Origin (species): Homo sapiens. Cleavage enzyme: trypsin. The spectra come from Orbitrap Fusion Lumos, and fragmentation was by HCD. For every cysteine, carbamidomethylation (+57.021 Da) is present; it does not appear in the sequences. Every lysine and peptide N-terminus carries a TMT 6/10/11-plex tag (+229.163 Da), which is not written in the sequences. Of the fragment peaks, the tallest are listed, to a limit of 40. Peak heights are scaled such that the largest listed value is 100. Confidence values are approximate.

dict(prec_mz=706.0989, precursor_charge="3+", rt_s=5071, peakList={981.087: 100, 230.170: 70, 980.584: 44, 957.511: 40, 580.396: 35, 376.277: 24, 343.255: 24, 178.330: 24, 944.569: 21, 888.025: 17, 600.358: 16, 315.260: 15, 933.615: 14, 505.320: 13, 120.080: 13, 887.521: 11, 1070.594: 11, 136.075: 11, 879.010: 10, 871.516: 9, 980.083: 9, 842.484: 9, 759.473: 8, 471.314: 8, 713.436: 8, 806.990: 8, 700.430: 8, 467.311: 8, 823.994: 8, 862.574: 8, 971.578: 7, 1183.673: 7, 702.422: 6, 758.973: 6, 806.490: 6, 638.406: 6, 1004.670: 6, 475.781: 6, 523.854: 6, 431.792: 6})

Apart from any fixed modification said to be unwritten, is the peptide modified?
None to report.

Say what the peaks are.
376.28: y1
505.32: y2
862.57: y3
431.79: y3++
933.62: y4
467.31: y4++
523.85: y5++
580.40: y6++
758.97: y9++
887.52: y11++
343.26: b1
471.31: b2
600.36: b3
713.44: b4
842.48: b5
957.51: b6
1070.59: b7
1183.67: b8
806.49: b10++
879.01: y11-NH3++
315.26: a1
700.43: p-NH3+++
230.17: whole tag
759.47: y9++ iso1
806.99: b10++ iso1
888.03: y11++ iso1

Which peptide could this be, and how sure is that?
1. IQELEDLLAKEK 0.99